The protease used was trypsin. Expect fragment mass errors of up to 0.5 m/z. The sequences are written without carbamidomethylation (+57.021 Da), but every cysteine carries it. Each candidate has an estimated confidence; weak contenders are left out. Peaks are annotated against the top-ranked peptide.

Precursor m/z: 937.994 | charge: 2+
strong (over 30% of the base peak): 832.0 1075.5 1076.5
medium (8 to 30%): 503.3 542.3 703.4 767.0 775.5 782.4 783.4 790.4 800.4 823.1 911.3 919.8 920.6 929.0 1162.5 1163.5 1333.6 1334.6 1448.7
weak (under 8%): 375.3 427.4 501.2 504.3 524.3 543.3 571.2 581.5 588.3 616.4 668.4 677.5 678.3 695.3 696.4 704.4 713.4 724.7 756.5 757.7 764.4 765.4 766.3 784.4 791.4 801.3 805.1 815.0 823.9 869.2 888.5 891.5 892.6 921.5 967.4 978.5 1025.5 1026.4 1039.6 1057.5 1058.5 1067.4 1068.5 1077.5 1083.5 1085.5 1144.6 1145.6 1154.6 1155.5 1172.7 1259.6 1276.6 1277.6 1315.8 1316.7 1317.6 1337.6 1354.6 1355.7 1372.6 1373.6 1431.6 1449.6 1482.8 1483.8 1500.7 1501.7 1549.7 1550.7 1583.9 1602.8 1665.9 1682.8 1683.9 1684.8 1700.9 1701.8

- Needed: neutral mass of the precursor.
  By the relation M = (m/z − 1.00728) × 2, M is 1873.973 Da.

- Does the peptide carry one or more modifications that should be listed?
  No.

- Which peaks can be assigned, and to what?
  375.3 = y3, 503.3 = y4, 616.4 = y5, 703.4 = y6, 790.4 = y7, 891.5 = y8, 978.5 = y9, 1075.5 = y10, 1162.5 = y11, 1276.6 = y12, 1333.6 = y13, 1448.7 = y14, 1549.7 = y15, 775.5 = y15(2+), 832.0 = y16(2+), 427.4 = b4, 542.3 = b5, 713.4 = b7, 800.4 = b8, 1085.5 = b11, 1172.7 = b12, 1372.6 = b14, 1500.7 = b15, 1700.9 = b17, 1316.7 = y13-NH3, 823.1 = y16-H2O(2+), 524.3 = b5-H2O, 581.5 = b6-H2O, 695.3 = b7-H2O, 696.4 = b7-NH3, 782.4 = b8-H2O, 967.4 = b10-NH3, 1068.5 = b11-NH3, 1154.6 = b12-H2O, 1354.6 = b14-H2O, 1355.7 = b14-NH3, 1482.8 = b15-H2O, 1483.8 = b15-NH3, 1583.9 = b16-H2O, 1682.8 = b17-H2O, 1683.9 = b17-NH3, 929.0 = precursor-H2O(2+), 504.3 = y4+i, 543.3 = b5+i, 704.4 = y6+i, 791.4 = y7+i, 801.3 = b8+i, 892.6 = y8+i, 1076.5 = y10+i, 1163.5 = y11+i, 1277.6 = y12+i, 1317.6 = y13-NH3+i, 1334.6 = y13+i, 1373.6 = b14+i, 1449.6 = y14+i, 1501.7 = b15+i, 1550.7 = y15+i, 1684.8 = b17-NH3+i, 1701.8 = b17+i

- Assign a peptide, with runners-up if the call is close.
  LVLTDGNSPSTSSIQTVR, 99%

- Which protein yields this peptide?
  Neuroglian (A0A8W8M0R5), residues 1209 to 1226 (shared; other genes: 3).

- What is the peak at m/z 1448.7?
  m/z 1448.7, ion y14, the last 14 residues (DGNSPSTSSIQTVR), charge 1+.

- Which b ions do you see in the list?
  b4, b5, b7, b8, b11, b12, b14, b15 and b17.

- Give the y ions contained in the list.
  y3, y4, y5, y6, y7, y8, y9, y10, y11, y12, y13, y14, y15 and y16.